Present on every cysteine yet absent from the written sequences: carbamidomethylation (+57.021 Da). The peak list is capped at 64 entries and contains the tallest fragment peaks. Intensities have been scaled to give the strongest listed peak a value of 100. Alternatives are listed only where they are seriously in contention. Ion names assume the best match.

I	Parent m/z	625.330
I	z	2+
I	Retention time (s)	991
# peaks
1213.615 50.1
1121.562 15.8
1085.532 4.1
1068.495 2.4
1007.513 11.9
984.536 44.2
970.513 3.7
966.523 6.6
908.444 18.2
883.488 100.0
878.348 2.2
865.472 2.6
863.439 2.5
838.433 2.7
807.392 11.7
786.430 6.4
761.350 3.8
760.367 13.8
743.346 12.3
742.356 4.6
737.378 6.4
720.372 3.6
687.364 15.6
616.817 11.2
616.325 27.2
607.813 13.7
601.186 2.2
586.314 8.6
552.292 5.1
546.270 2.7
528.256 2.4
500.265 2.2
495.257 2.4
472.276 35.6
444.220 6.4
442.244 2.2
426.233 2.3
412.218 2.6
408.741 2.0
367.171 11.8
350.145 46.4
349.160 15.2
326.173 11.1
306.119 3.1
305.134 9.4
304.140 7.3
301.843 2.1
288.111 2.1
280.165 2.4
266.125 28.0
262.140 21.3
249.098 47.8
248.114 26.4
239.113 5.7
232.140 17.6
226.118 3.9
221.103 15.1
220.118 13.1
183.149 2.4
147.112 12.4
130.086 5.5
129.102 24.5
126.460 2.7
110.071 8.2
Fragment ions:
110.071	H immonium
129.102	y1-H2O
130.086	y1-NH3
147.112	y1
221.103	int(HT-H2O)
239.113	int(HT)
248.114	b2-H2O
249.098	b2-NH3
262.140	y2
266.125	b2
326.173	int(PLD)
349.160	b3-H2O
350.145	b3-NH3
367.171	b3
412.218	int(PVTN)
426.233	int(TNPL)
442.244	y8^2
472.276	y4
546.270	b5-NH3
552.292	y10-H2O^2
586.314	y5
616.325	prec-H2O^2
616.817	prec-NH3^2
687.364	y6
760.367	b7-H2O
761.350	b7-NH3
786.430	y7
865.472	y8-H2O
883.488	y8
966.523	y9-H2O
970.513	b9-H2O
984.536	y9
1085.532	b10-H2O
Top hit: QHTPVTNPLDK
Probability correct: 99%
Alternatives: nothing close
Modified residues: none; Molecular formula: C54H88N16O18; Bond coverage: 8 of 10; Organism: Sordaria macrospora; Residues whose order the peaks leave open: Q1-H2, P8-L9

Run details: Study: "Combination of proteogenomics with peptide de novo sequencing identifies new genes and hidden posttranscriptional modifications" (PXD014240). Source species: Sordaria macrospora. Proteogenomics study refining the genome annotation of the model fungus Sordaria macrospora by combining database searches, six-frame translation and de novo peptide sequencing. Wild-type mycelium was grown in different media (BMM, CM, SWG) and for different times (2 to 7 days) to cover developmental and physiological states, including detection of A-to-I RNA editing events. Conditions of this sample: strain: R19027 (wild type); genotype: wild type; genome: PRJNA391581; material: mycelium; time: 7 days; medium: BMM liquid medium; method: trypsin digestion, pH 8. The enzyme used for digestion was trypsin.